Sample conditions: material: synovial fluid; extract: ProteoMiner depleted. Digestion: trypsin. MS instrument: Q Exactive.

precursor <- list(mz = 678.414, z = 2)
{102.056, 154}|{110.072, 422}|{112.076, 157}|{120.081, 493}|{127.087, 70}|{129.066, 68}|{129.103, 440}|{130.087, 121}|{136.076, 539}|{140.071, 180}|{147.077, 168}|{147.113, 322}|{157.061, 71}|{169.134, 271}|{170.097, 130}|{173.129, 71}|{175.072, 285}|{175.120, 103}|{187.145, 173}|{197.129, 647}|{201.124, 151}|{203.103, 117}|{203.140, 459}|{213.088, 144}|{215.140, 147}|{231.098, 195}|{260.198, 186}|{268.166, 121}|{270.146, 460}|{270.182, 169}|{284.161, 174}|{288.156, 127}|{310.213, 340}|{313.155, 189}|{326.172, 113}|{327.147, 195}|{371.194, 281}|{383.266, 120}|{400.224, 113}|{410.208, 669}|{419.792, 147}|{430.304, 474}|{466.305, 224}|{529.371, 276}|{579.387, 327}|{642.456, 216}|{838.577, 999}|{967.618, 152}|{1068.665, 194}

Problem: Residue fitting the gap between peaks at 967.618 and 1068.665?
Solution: Here the gap is 101.047, a match for threonine (T) with its residue mass of 101.048.

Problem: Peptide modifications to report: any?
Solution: No reportable modification.

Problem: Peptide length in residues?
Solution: Its length is 13 residues.

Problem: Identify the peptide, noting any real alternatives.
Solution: SSLTEPVIVGLLK
How sure: 0.99
Alternative assignments: nothing close

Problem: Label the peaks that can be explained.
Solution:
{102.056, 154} [immonium E]|{110.072, 422} [none]|{112.076, 157} [none]|{120.081, 493} [none]|{127.087, 70} [none]|{129.066, 68} [none]|{129.103, 440} [y1-H2O]|{130.087, 121} [y1-NH3]|{136.076, 539} [none]|{140.071, 180} [none]|{147.077, 168} [a2]|{147.113, 322} [y1]|{157.061, 71} [b2-H2O]|{169.134, 271} [none]|{170.097, 130} [none]|{173.129, 71} [none]|{175.072, 285} [b2]|{175.120, 103} [none]|{187.145, 173} [none]|{197.129, 647} [none]|{201.124, 151} [none]|{203.103, 117} [none]|{203.140, 459} [none]|{213.088, 144} [none]|{215.140, 147} [none]|{231.098, 195} [none]|{260.198, 186} [y2]|{268.166, 121} [none]|{270.146, 460} [b3-H2O]|{270.182, 169} [int. IVG]|{284.161, 174} [none]|{288.156, 127} [b3]|{310.213, 340} [int. PVI]|{313.155, 189} [none]|{326.172, 113} [int. EPV]|{327.147, 195} [none]|{371.194, 281} [b4-H2O]|{383.266, 120} [int. IVGL]|{400.224, 113} [none]|{410.208, 669} [none]|{419.792, 147} [y8 2+]|{430.304, 474} [y4]|{466.305, 224} [int. PVIVG]|{529.371, 276} [y5]|{579.387, 327} [int. PVIVGL]|{642.456, 216} [y6]|{838.577, 999} [y8]|{967.618, 152} [y9]|{1068.665, 194} [y10]

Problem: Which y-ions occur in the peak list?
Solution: y1, y2, y4, y5, y6, y8, y9 and y10.

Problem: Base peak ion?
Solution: That peak, m/z 838.577, is y8: the last 8 residues (PVIVGLLK), charge 1+.

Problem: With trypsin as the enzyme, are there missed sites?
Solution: There are none.

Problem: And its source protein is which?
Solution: Serine/threonine-protein phosphatase 2A 56 kDa regulatory subunit (PPP2R5D, A0A9L0S711), residues 431 to 443.